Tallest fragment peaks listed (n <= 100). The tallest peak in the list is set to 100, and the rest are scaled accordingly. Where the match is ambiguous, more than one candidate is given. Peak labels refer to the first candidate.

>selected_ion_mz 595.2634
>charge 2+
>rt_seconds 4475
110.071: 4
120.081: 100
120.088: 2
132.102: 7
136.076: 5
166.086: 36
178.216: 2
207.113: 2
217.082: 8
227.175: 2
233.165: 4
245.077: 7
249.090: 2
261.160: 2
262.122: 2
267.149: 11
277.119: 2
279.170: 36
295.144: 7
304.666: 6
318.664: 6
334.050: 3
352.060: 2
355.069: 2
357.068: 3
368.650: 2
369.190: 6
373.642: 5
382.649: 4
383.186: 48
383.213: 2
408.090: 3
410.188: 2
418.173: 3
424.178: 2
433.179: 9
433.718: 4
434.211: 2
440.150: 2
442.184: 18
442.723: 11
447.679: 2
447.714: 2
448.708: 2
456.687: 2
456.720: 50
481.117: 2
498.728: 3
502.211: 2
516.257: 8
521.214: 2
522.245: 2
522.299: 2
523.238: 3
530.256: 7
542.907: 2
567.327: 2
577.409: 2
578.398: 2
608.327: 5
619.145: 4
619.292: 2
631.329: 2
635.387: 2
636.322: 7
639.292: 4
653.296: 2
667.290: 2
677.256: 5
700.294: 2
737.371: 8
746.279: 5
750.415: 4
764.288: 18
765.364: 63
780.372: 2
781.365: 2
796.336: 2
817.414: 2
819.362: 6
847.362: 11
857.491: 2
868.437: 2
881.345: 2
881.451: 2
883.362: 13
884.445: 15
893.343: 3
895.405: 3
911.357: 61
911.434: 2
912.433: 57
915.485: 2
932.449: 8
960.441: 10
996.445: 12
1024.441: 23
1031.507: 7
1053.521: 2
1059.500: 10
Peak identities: 120.081 [imm F]; 166.086 [y1]; 217.082 [a2]; 245.077 [b2]; 261.160 [y2-H2O]; 279.170 [y2]; 373.642 [b6-H2O++]; 382.649 [b6++]; 677.256 [b5]; 700.294 [b6-CH4SO]; 746.279 [b6-H2O]; 764.288 [b6]; 847.362 [b7-CH4SO]; 881.451 [y7-CH4SO]; 883.362 [a7]; 893.343 [b7-H2O]; 911.357 [b7]; 960.441 [b8-CH4SO]; 996.445 [a8]; 1024.441 [b8]
Top candidate: DEERM[+15.9949]SFLF
ID confidence: 0.99
PTMs: oxidation on M5 | Organism: Homo sapiens | Precursor neutral mass: 1188.512 Da
Probably mixed in: HRDNLEFFL/2 at m/z 595.80, with 132.102 [y1]; 523.238 [b4]; 636.322 [b5]; 765.364 [b6]; 912.433 [b7]; 1059.500 [b8]

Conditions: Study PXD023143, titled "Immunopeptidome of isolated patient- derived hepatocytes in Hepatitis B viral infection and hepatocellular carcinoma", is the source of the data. Sample organism: Homo sapiens. Sample conditions: extract: HLA-I bound peptides (immunoprecipitation). The peptides under study were measured in the absence of a protease digestion step. Peptides were fragmented with HCD and the spectra were recorded on Orbitrap Fusion Lumos.